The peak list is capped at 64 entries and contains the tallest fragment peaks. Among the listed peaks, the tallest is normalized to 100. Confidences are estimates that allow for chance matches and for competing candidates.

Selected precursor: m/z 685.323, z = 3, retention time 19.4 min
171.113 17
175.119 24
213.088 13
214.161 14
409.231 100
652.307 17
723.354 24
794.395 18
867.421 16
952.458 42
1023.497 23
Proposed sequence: (ac)-STPTSASTQQASAAAQDPHR
Match confidence: 90%
Modifications: acetylation on the N-terminus | Calculated monoisotopic mass: 2052.9461 Da | Neutral mass: 2052.947 Da | Order not fixed by the main ion series: S1-Q10, S12-A13, A15-D17, P18-H19
Labelled peaks: 175.119 y(1), 213.088 b(2)-H2O, 409.231 y(3), 723.354 y(6), 794.395 y(7), 952.458 y(9), 1023.497 y(10)

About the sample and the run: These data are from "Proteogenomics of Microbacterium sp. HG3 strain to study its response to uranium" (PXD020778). Biological source: Microbacterium sp. Conditions of this sample: strain: HG3. The proteins were cleaved with trypsin. Data were collected on Q Exactive HF.